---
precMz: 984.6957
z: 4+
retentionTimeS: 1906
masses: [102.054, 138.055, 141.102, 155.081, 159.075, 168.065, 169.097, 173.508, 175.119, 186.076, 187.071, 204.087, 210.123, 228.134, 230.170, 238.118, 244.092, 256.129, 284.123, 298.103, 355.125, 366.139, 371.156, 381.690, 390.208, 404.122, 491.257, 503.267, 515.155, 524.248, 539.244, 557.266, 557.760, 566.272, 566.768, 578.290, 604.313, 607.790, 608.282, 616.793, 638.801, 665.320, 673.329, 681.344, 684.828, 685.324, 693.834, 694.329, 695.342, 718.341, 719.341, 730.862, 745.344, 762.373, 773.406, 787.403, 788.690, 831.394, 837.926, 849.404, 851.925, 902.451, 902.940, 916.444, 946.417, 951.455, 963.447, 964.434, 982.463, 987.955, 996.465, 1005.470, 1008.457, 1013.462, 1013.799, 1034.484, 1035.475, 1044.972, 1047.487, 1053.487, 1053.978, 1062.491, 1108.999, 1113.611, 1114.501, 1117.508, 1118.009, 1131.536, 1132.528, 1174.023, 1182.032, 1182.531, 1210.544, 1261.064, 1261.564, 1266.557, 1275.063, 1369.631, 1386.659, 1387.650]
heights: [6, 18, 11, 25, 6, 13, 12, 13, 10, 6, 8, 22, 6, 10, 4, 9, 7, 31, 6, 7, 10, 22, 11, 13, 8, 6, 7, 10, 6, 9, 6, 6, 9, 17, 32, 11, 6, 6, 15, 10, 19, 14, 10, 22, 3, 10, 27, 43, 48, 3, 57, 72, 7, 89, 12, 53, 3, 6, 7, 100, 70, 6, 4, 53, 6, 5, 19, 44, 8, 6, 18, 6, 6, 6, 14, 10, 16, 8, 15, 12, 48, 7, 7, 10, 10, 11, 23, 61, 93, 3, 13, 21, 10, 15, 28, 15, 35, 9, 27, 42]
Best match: [TMT6plex]-GSETDGRDQTIALEEC[Carbamidomethyl]NQEGEPGTPANSPSSTSQR picked at isotope +1
Reliability: unlikely
Could also be: [TMT6plex]-GSETDGRDQTIALEEC[Carbamidomethyl]NQEGEPGTPAN[Deamidated]SPSSTSQR (unlikely); [TMT6plex]-GSETDGRDQTIALEEC[Carbamidomethyl]N[Deamidated]QEGEPGTPANSPSSTSQR (unlikely)
Observed mass: 3934.754 Da (M+1 peak)
Ion assignments for the leading candidate:
175.12  y1 +R
390.21  y3 +SQ
491.26  y4 +T
578.29  y5 +S
665.32  y6 +S
762.37  y7 +P
381.69  y7 2+
849.40  y8 +S
963.45  y9 +N
1034.48  y10 +A
1131.54  y11 +P
566.27  y11 2+
616.79  y12 2+ +T
1386.66  y14 +PG
693.83  y14 2+
503.27  b3 +[TMT6plex]-GSE
604.31  b4 +T
719.34  b5 +D
1047.49  b8 +GRD
524.25  b8 2+
638.80  b10 2+ +QT
695.34  b11 2+ +I
730.86  b12 2+ +A
787.40  b13 2+ +L
851.93  b14 2+ +E
916.44  b15 2+ +E
996.47  b16 2+ +C[Carbamidomethyl]
1053.49  b17 2+ +N
1117.51  b18 2+ +Q
1182.03  b19 2+ +E
1210.54  b20 2+ +G
1275.06  b21 2+ +E
745.34  y7-NH3
831.39  y8-H2O
946.42  y9-NH3
1114.50  y11-NH3
557.27  y11-H2O 2+
557.76  y11-NH3 2+
607.79  y12-H2O 2+
608.28  y12-NH3 2+
1369.63  y14-NH3
684.83  y14-H2O 2+
685.32  y14-NH3 2+
987.96  b16-NH3 2+
1044.97  b17-NH3 2+
1109.00  b18-NH3 2+
1266.56  b21-NH3 2+
141.10  internal-PA-CO
155.08  internal-PG
159.08  internal-GT
169.10  internal-PA
187.07  internal-EG
238.12  internal-PGT-H2O
244.09  internal-DQ
256.13  internal-PGT
284.12  internal-GEP
404.12  internal-EC[Carbamidomethyl]N
102.05  E immonium
230.17  intact tag
1118.01  b18 2+ isotope
1182.53  b19 2+ isotope

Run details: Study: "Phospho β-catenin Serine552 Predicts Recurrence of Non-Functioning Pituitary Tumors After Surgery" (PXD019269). Organism(s): Homo sapiens. Conditions of this sample: material: pituitary tumour tissue; clinical group: non-functioning pituitary tumour; extract: TiO2 phosphopeptide enrichment; tmt channels: non-invasive/non-recurrent (126), invasive (127, 129), recurrent (130); fraction: bRPLC fraction 9. Proteins were proteolysed with trypsin. The fragmentation method was HCD, and the measurements were made on LTQ Orbitrap.